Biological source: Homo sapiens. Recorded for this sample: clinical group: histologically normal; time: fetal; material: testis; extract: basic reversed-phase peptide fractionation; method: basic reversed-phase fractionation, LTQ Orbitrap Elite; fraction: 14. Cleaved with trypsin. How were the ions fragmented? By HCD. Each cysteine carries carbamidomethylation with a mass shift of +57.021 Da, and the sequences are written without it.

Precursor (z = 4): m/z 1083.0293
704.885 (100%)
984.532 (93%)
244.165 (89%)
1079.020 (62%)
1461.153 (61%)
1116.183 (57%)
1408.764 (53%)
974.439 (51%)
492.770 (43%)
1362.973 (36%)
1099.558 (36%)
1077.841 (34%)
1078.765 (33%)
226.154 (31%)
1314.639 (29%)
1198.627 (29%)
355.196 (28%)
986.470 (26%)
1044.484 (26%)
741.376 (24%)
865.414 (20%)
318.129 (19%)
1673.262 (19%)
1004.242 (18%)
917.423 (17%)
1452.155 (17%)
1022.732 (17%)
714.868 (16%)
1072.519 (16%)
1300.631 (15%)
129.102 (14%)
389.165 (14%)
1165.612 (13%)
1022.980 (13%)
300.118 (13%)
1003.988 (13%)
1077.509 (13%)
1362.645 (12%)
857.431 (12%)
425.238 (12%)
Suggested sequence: TSEAPKKDEEKGKEGDSEKESEKSDGDPIVDPEKEKEPK, 90%
Chemical formula: C180H294N48O75
Calculated monoisotopic mass: 4328.0667 Da
Mass error: +4.9 ppm
Matched intensity: 84%
Cleavages seen: 12 of 38
Protein match: SWI/SNF complex subunit SMARCC2 (SMARCC2, Q8TAQ2)
Species: Homo sapiens
Order not fixed by the main ion series: T1-E3, P5-D8, E10-G12, E14-D16, S17-D27, P28-I29, P32-E37, P38-K39
Fragment annotation:
m/z 244.17: y2+
m/z 984.53: y8+
m/z 492.77: y8++
m/z 1099.56: y9+
m/z 1198.63: y10+
m/z 1408.76: y12+
m/z 704.89: y12++
m/z 318.13: b3+
m/z 389.17: b4+
m/z 857.43: b8+
m/z 986.47: b9+
m/z 1300.63: b12+
m/z 714.87: b13++
m/z 865.41: b16++
m/z 1461.15: b27++
m/z 974.44: b27+++
m/z 1044.48: b29+++
m/z 1077.51: b30+++
m/z 1673.26: b31++
m/z 1362.65: b37+++
m/z 129.10: y1-H2O+
m/z 226.15: y2-H2O+
m/z 355.20: y3-H2O+
m/z 300.12: b3-H2O+
m/z 1452.16: b27-H2O++
m/z 1078.77: prec-NH3++++
m/z 425.24: internal DPIV
m/z 741.38: internal PEKEKE
m/z 1077.84: b30+++ isotope
m/z 1079.02: prec-NH3++++ isotope
m/z 1362.97: b37+++ isotope